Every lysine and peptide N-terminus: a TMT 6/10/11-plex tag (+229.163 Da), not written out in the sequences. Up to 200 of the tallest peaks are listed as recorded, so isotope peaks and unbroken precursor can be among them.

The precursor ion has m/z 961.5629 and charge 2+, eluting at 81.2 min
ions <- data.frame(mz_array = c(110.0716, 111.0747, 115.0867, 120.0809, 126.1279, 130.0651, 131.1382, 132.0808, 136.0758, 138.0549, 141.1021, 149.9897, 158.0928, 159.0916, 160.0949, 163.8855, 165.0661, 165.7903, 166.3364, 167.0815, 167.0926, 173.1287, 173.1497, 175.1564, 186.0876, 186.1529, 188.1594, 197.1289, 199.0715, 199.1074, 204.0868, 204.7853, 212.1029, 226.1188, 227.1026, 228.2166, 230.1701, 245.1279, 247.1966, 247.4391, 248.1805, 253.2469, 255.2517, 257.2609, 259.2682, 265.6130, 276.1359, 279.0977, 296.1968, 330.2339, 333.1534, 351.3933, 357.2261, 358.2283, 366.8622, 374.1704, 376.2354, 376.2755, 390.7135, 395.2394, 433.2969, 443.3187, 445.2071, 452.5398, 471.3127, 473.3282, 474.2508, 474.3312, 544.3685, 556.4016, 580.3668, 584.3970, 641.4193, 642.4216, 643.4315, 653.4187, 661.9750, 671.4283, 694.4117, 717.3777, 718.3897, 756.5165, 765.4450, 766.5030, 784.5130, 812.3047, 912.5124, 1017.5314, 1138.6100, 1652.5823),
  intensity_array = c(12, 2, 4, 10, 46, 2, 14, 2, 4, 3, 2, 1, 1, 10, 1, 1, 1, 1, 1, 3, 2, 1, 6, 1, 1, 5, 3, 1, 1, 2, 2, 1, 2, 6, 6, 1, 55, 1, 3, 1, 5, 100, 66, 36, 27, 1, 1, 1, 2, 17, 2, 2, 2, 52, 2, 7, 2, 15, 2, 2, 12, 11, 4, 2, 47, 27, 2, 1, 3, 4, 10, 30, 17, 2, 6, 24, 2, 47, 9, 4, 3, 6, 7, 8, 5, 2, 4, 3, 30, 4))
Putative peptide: QLLSIPEFANFGK
Estimated probability: 99%
Other candidates: -
Formula: C85[13C]8H146N18[15N]2O23 | Monoisotopic mass: 1921.1079 Da | Matched intensity: 55% | Bonds covered: 11 of 12 | Protein: Coatomer subunit gamma (KIW84_074296, A0A9D4ZWN5) | Measured neutral mass: 1921.111 Da | Stretches of unproven order: P6-E7
Marked peaks:
- 230.1701: tag ion
- 358.2283: b1+
- 471.3127: b2+
- 671.4283: b4+
- 126.1279: reporter
- 584.3970: b3+
- 1138.6100: y8+
- 653.4187: b4-H2O+
- 330.2339: a1+
- 376.2755: y1+
- 131.1382: reporter
- 433.2969: y2+
- 443.3187: a2+
- 580.3668: y3+
- 120.0809: imm. F
- 694.4117: y4+
- 766.5030: b5-H2O+
- 765.4450: y5+
- 374.1704: int(PEF)
- 227.1026: int(PE)
- 643.4315: a4+
- 756.5165: a5+
- 784.5130: b5+
- 912.5124: y6+
- 556.4016: a3+
- 445.2071: int(PEFA)
- 199.1074: int(PE-CO)
- 333.1534: int(FAN)
- 186.0876: int(AN)
- 158.0928: int(AN-CO)

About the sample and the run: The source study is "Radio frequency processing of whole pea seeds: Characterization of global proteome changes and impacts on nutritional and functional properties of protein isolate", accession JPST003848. organism=Lathyrus oleraceus subsp. oleraceus. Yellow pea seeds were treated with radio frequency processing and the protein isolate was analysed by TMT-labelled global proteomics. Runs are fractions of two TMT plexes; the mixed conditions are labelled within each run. Experimental condition: material: seed protein isolate. Proteolytic enzyme: trypsin. Acquisition instrument: Q Exactive.